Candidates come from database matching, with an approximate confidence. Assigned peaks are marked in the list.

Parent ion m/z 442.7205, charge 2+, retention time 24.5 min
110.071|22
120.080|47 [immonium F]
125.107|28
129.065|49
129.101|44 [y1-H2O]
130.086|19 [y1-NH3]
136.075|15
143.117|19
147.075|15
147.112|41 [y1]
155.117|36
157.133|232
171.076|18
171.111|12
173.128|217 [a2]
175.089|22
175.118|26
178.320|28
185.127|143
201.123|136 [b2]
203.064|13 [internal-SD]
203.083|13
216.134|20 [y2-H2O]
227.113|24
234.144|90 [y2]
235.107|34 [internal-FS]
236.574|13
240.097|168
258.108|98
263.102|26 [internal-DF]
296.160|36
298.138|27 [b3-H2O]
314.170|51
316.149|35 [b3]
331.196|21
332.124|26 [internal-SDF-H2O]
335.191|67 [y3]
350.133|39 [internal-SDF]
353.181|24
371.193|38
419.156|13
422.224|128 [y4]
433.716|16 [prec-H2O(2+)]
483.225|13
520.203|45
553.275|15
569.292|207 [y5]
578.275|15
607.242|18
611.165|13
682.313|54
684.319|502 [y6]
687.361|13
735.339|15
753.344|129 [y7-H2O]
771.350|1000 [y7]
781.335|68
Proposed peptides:
  LSDFSTSK (99%)
Intensity explained: 67%; Bonds covered: 7 of 7

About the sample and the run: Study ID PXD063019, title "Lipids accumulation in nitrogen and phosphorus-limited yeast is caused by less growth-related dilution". Species in the dataset: Yarrowia lipolytica and Rhodotorula toruloides. Sample details: strain: IFO0880; material: cells; method: label-free data-dependent acquisition, Orbitrap Fusion Lumos. enzyme=trypsin. Peptide fragmentation: HCD.